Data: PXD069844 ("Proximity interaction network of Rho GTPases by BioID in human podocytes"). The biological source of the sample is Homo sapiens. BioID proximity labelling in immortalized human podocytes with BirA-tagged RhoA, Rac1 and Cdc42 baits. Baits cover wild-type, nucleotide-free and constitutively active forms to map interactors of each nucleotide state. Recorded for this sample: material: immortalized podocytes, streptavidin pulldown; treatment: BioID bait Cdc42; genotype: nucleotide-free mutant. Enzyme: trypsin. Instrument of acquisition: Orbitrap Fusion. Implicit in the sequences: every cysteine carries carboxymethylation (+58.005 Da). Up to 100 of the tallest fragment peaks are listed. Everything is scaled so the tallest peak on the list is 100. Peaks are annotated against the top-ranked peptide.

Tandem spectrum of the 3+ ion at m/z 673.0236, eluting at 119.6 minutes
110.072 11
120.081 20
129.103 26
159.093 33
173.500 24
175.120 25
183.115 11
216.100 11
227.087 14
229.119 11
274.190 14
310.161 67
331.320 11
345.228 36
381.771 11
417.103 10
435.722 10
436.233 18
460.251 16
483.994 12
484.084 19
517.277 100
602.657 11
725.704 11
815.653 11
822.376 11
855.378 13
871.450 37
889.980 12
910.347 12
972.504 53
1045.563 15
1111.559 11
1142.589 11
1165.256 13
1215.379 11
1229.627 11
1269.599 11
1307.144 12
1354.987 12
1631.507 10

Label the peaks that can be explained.
y1 +R (175.120), y2 +V (274.190), y3 +A (345.228), y4 +D (460.251), y5 +G (517.277), y6 +K[+226.0776] (871.450), y6++ (436.233), y7 +T (972.504), y9 +GL (1142.589), y10 +S (1229.627), b10 (1045.563), int LD (229.119), imm. F (120.081)

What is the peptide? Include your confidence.
GKLDVQFSGLTK[+226.0776]GDAVR (probable)

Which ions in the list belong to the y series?
y1, y2, y3, y4, y5, y6, y7, y9 and y10.

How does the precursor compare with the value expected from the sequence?
Since the calculated m/z is 673.0227, the error works out to +1.4 ppm.

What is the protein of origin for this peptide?
Filamin-A (FLNA, P21333), residues 905 to 921.

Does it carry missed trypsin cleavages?
1; cleavage was missed after K2.